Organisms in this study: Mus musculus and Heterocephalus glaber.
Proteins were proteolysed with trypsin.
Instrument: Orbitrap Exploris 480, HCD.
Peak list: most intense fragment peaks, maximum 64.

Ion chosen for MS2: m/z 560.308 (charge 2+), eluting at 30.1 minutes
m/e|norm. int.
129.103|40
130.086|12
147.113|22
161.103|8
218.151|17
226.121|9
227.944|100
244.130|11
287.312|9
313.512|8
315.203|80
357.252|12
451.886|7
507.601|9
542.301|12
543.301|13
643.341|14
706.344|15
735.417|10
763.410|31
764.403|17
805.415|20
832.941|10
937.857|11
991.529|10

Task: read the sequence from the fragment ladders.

The precursor sits at m/z 560.308 with charge 2+, so the neutral mass is 1118.601 Da.

Here is the y series, read from the C-terminus and starting from water plus a proton (19.018):
y1 147.113: +128.095 = K
y2 218.151: +71.038 = A
y3 315.203: +97.052 = P
y 763.410: +448.207 = a gap that this step does not resolve
y 991.529: +228.119 = a mass that would fit D + L/I, or E + V
Difference between MH+ and the last y ion: 128.08 = K

In the b series, reading runs from the N-terminus and begins at a proton (1.007):
b2 244.130: +243.123 = a mass that would fit D + K, or R + S
b 706.344: +462.214 = a gap that this step does not resolve
b 805.415: +99.071 = V
The last b ion falls 296.18 short of MH+ minus water, which corresponds to a gap that this step does not resolve

The complement of y 991.529 lies 115.04 from b 244.130: D
The complement of y 763.410 lies 113.08 from b 244.130: L/I
The complement of y 763.410 lies 349.14 from b 706.344: a mass that would fit W + Y

Together the steps give KDL[349.14 Da]VPAK, with each open stretch written as its mass. L stands for leucine or isoleucine, which have the same mass.

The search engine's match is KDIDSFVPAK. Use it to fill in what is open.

DSF weighs 349.127, for the gap of 349.14.
Its calculated mass is 1118.597 Da, and the precursor gives 1118.601.

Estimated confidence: very strong, 99%
Peak assignments:
ion	m/z
y3	315.203
y1-H2O	129.103
y7	763.410
y1	147.113
b7	805.415
y2	218.151
b6	706.344
y1-NH3	130.086
b2	244.130
y9	991.529
b2-H2O	226.121